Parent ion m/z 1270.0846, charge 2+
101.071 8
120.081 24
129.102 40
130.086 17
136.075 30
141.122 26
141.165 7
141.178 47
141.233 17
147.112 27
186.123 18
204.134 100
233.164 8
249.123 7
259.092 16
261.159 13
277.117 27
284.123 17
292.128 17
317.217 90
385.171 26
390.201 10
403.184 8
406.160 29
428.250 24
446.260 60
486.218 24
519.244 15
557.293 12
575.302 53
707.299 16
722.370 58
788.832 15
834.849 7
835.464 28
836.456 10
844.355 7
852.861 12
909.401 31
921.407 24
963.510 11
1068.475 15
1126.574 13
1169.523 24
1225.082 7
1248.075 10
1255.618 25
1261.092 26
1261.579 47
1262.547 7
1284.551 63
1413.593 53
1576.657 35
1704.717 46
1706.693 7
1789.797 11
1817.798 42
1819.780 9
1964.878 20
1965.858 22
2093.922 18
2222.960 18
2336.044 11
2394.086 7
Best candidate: (ac)-ASTTTC(cam)TRFTDEYQLFEELGK (99%)
PTMs: acetylation on the N-terminus and carbamidomethylation on C6; Formula: C110H167N27O40S; Theoretical neutral mass: 2538.1584 Da; Precursor error: -1.5 ppm; Intensity explained: 85%; Bonds covered: 14 of 20; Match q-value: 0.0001; Source protein: Calcium/calmodulin-dependent protein kinase type II subunit delta (CAMK2D, Q13557); Taxon: Homo sapiens; Precursor neutral mass: 2538.155 Da; Residues whose order the peaks leave open: A1-T4, T5-R8
Ion assignments:
y2: 204.13
y3: 317.22
b11: 1284.55
y4: 446.26
y6: 722.37
y5: 575.30
b12: 1413.59
parent-NH3++: 1261.58
b14: 1704.72
b15: 1817.80
y1-H2O: 129.10
b13: 1576.66
b15++: 909.40
immonium Y: 136.08
internal-FEE: 406.16
y1: 147.11
internal-FE: 277.12
b4-H2O: 385.17
y10: 1255.62
b5-H2O: 486.22
b8: 921.41
y4-H2O: 428.25
immonium F: 120.08
b10: 1169.52
b16: 1964.88
y2-H2O: 186.12
b17: 2093.92
b18: 2222.96
internal-YQ: 292.13
b3-H2O: 284.12
y1-NH3: 130.09
internal-EE: 259.09
b12++: 707.30
b13++: 788.83
b9: 1068.48
internal-LFEE: 519.24
y9: 1126.57
internal-LF: 261.16
y5-H2O: 557.29
b14++: 852.86
y8: 963.51
a15: 1789.80
b19: 2336.04
internal-LFE: 390.20
immonium Q: 101.07
internal-LF-CO: 233.16
b4: 403.18
internal-FT: 249.12
b14-NH3++: 844.36

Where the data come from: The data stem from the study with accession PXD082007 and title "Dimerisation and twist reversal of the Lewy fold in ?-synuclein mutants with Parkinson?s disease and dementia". The sample analysed here came from Homo sapiens. Proteins were digested with trypsin. The technique used to fragment the peptides was HCD.